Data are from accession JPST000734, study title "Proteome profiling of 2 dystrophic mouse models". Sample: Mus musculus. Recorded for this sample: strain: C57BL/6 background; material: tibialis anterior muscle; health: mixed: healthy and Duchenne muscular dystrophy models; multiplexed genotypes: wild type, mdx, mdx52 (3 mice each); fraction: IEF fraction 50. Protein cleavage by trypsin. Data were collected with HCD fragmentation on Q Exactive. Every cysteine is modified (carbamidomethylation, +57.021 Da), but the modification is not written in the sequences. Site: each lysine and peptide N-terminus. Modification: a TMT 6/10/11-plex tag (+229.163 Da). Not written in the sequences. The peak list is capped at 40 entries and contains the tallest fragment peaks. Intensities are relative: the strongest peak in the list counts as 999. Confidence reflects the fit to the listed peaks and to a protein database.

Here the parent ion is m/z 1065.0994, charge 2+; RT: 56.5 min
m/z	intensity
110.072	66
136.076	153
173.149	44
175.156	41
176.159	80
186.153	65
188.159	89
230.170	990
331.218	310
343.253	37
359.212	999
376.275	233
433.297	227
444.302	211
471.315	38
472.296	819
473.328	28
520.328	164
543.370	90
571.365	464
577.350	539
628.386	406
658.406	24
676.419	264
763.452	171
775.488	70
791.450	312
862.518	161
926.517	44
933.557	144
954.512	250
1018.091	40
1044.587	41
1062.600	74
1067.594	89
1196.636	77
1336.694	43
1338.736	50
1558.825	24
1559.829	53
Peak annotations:
y1 +K: 376.275
y2 +G: 433.297
y3 +S: 520.328
y4 +G: 577.350
y5 +V: 676.419
y6 +V: 775.488
y7 +S: 862.518
y8 +A: 933.557
y9 +E: 1062.600
y11 +YI: 1338.736
y13 +GY: 1558.825
b1 +E: 359.212
b2 +L: 472.296
b3 +V: 571.365
b4 +G: 628.386
b5 +Y: 791.450
b6 +Y: 954.512
b7 +I: 1067.594
b8 +E: 1196.636
y5-H2O: 658.406
y9-H2O: 1044.587
b10-H2O: 1336.694
a1: 331.218
a2: 444.302
a3: 543.370
a5: 763.452
a6: 926.517
imm. Y: 136.076
intact tag: 230.170
Match: ELVGYYIEASVVGSGK
Match probability: 99%
Modifications: only the fixed ones
Formula: C92[13C]8H159N19[15N]2O29
Precursor error: +1.0 ppm
Bonds covered: 15 of 15
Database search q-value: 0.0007
Measured neutral mass: 2128.184 Da